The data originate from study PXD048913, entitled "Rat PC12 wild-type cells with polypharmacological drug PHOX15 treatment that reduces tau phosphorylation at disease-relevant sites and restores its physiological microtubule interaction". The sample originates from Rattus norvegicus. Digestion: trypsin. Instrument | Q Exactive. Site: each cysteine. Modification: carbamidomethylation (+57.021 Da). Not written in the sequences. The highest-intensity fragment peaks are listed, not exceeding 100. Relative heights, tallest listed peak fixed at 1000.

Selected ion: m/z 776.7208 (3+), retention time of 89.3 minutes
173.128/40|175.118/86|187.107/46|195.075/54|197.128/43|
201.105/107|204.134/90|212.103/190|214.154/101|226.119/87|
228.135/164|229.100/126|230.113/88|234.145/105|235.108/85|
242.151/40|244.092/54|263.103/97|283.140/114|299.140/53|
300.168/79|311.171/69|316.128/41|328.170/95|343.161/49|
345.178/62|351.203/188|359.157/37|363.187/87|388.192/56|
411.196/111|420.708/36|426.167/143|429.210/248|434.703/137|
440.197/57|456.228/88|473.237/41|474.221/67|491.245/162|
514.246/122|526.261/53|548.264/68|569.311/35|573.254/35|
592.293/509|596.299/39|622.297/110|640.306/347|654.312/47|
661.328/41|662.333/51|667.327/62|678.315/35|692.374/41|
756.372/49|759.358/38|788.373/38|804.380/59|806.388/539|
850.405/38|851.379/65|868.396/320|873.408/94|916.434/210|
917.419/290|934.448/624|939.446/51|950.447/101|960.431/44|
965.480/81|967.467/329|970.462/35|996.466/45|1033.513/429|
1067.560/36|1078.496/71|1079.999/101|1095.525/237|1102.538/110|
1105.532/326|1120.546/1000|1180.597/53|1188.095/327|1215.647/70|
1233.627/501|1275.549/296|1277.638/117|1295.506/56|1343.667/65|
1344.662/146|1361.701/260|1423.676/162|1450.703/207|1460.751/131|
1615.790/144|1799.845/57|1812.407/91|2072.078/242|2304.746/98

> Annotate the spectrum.
mz,ion
187.107,internal SV
201.105,internal PM-CO
212.103,internal PN
214.154,internal QL-CO
228.135,internal VQ
229.100,internal PM
230.113,internal TQ
234.145,y2
242.151,internal QL
244.092,internal QD
283.140,b3-NH3
300.168,b3
328.170,internal PMV
343.161,internal VQD
345.178,y3-H2O
359.157,internal TQE
363.187,y3
411.196,b4-H2O
429.210,b4
434.703,b8^2
440.197,internal PNPM
456.228,internal PMVQ
473.237,y4-H2O
474.221,y4-NH3
491.245,y4
526.261,b5
548.264,b10^2
569.311,internal PMVQL
592.293,y5
596.299,b11-NH3^2
622.297,b6-H2O
640.306,b6
667.327,internal PNPMVQ
788.373,y7-H2O
806.388,y7
851.379,b8-NH3
868.396,b8
916.434,y8-H2O
917.419,y8-NH3
934.448,y8
950.447,b9-NH3
967.467,b9
1033.513,y9
1078.496,b10-NH3
1095.525,b10
1102.538,y10-H2O
1120.546,y10
1233.627,y11
1277.638,b12-H2O
1343.667,y12-H2O
1344.662,y12-NH3
1361.701,y12
1460.751,y13

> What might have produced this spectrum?
GNKEPNPMVQLSVQDVTQESK
Match probability: 0.99

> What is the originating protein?
Extended synaptotagmin-1 (Esyt1, Q9Z1X1), residues 487 to 507.

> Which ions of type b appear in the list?
b3, b4, b5, b6, b8, b9 and b10.